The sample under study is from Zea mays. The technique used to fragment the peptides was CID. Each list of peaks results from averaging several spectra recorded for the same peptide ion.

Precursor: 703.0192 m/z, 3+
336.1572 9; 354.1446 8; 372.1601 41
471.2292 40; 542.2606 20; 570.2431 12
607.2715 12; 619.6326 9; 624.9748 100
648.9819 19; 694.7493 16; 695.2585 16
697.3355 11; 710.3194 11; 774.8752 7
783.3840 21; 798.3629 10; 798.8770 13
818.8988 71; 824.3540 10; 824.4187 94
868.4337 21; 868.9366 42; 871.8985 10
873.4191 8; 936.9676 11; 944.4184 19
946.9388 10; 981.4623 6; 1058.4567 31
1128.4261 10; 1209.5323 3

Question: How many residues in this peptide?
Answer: A total of 18 residues.

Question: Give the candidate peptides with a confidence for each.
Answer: YAHVAC(+57.02)LENPKPTNFFAK (prob. 99%)

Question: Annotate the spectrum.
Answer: 824.4187 [y7] | 783.3840 [y13++] | 818.8988 [y14++] | 868.4337 [y15++] | 936.9676 [y16++] | 624.9748 [y16+++] | 372.1601 [b3] | 471.2292 [b4] | 542.2606 [b5] | 944.4184 [b8] | 1058.4567 [b9] | 798.3629 [b14++] | 871.8985 [b15++] | 774.8752 [y13-NH3++] | 354.1446 [b3-H2O] | 697.3355 [p-NH3+++] | 607.2715 [internal-PTNFF] | 798.8770 [b14++ M+1] | 868.9366 [y15++ M+1]